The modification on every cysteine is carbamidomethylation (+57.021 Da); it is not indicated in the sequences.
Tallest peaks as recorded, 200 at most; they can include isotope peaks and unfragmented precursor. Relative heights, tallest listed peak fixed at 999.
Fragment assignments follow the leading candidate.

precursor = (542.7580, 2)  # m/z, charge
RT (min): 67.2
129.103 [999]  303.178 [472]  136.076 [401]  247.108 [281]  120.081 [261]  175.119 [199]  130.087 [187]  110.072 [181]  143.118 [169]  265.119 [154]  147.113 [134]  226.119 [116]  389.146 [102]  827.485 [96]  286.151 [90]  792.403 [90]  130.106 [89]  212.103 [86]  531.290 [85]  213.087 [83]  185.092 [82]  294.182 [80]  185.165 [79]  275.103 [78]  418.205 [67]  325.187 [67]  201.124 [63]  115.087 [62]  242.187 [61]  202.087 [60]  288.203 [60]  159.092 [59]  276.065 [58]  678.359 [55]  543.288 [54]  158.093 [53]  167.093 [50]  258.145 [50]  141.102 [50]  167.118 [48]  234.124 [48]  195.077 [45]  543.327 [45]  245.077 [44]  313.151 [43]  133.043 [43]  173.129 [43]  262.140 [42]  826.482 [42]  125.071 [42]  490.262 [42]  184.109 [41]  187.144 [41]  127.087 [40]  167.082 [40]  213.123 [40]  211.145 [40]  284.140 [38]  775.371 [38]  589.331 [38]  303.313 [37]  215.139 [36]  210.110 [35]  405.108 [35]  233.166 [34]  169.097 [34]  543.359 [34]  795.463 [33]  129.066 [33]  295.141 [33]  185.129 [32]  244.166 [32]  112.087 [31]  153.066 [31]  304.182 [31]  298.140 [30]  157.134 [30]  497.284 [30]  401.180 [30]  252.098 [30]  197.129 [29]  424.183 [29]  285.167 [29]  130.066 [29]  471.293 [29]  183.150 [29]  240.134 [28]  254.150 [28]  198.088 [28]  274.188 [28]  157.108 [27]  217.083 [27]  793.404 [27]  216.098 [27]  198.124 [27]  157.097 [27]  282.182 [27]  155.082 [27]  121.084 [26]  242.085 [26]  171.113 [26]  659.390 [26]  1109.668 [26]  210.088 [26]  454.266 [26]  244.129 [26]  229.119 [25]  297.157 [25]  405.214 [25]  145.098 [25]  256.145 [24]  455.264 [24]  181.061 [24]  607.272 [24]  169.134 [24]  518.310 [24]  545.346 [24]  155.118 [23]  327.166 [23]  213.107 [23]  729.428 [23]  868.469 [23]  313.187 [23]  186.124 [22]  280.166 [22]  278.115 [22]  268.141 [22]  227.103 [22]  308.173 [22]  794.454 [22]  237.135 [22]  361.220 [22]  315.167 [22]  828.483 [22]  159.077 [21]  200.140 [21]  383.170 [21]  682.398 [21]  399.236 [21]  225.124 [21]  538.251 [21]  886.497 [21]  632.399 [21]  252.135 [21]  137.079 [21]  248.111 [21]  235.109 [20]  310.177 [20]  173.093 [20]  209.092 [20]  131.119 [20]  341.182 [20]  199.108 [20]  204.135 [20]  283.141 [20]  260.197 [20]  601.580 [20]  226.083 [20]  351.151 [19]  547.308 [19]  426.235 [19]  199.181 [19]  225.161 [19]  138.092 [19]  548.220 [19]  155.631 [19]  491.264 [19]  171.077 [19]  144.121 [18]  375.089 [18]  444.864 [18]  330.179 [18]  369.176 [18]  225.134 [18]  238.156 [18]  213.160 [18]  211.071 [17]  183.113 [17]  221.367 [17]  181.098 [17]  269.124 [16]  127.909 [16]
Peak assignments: 112.087 -> immonium R-NH3 | 120.081 -> immonium F | 121.084 -> immonium F isotope | 136.076 -> immonium Y | 137.079 -> immonium Y isotope | 157.108 -> y1-H2O | 158.093 -> y1-NH3 | 175.119 -> y1 | 265.119 -> a2 | 275.103 -> b2-H2O | 285.167 -> y2-H2O | 286.151 -> y2-NH3 | 303.178 -> y2 | 304.182 -> y2 isotope | 389.146 -> b3-H2O | 401.180 -> y3-NH3 | 418.205 -> y3 | 531.290 -> y4 | 678.359 -> y5 | 775.371 -> y6-NH3 | 792.403 -> y6 | 793.404 -> y6 isotope
Top candidate: EYNFLDQR
Confidence: secure, 99%
PTMs: none
Formula: C48H69N13O16
Bonds covered: 6 of 7
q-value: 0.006
Taxon: Mus musculus
Measured neutral mass: 1083.501 Da
Order taken from the database: E1-Y2

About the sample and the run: Species: Mus musculus. Peptides were generated by digestion with trypsin. MS2 spectra: HCD, acquired on Q Exactive HF.